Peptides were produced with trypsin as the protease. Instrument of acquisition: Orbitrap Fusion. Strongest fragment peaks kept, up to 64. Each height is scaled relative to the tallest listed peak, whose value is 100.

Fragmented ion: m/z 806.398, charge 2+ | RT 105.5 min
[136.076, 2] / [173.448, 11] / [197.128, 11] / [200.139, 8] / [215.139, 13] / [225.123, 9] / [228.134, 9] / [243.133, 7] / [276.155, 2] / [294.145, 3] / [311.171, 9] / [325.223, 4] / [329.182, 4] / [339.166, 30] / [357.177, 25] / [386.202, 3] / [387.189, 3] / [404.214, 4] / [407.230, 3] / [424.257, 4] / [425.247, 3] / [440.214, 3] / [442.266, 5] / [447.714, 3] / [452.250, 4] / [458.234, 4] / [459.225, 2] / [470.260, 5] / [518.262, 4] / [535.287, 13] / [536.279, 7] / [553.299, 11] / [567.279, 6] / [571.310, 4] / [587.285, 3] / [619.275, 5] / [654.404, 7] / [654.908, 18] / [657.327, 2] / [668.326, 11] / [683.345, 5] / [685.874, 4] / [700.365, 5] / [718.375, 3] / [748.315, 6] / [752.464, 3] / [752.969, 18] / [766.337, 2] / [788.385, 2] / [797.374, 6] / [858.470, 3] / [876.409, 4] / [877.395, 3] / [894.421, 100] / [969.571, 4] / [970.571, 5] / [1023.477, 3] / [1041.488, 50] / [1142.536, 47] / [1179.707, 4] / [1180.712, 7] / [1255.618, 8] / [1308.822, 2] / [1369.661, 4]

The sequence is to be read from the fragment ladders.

Precursor neutral mass is 1610.781 Da (m/z 806.398, charge state 2+).

Stepping through the y ions from the C-terminus, beginning from water plus a proton (19.018):
y2 276.155: +257.137 = maybe E + K, or R + T; order not shown
y3 404.214: +128.059 = Q
y4 567.279: +163.065 = Y
y5 668.326: +101.047 = T
y6 797.374: +129.048 = E
y7 894.421: +97.047 = P
y8 1041.488: +147.067 = F
y9 1142.536: +101.048 = T
y10 1255.618: +113.082 = L/I
y11 1369.661: +114.043 = N
The last y ion falls 242.13 short of MH+, which corresponds to maybe E + L/I, or K + N; order not shown

The b series goes from the N-terminus, and its starting value is a proton (1.007):
b2 243.133: +242.126 = maybe E + L/I, or K + N; order not shown
b3 357.177: +114.044 = N
b4 470.260: +113.083 = L/I
b5 571.310: +101.050 = T
b6 718.375: +147.065 = F

Reading, N- to C-terminus: <gap 242.126>NLTFPETYQ<gap 257.137> (unresolved stretches are given as masses). L is written for L/I.

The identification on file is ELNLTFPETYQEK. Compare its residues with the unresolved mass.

242.126: EL, 242.127 by calculation
257.137: EK, 257.138 by calculation
Calculated mass 1610.783 Da; observed 1610.781 Da.

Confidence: confident, 99%
Fragment matches: 136.076 -> imm. Y; 200.139 -> LN-CO internal; 215.139 -> a2; 225.123 -> b2-H2O; 228.134 -> LN internal; 243.133 -> b2; 276.155 -> y2; 329.182 -> a3; 339.166 -> b3-H2O; 357.177 -> b3; 386.202 -> y3-H2O; 387.189 -> y3-NH3; 404.214 -> y3; 442.266 -> a4; 447.714 -> y7^2; 452.250 -> b4-H2O; 470.260 -> b4; 553.299 -> b5-H2O; 567.279 -> y4; 571.310 -> b5; 619.275 -> PETYQ internal; 668.326 -> y5; 700.365 -> b6-H2O; 718.375 -> b6; 748.315 -> PETYQE internal; 797.374 -> y6; 876.409 -> y7-H2O; 877.395 -> y7-NH3; 894.421 -> y7; 1023.477 -> y8-H2O; 1041.488 -> y8; 1142.536 -> y9; 1255.618 -> y10; 1369.661 -> y11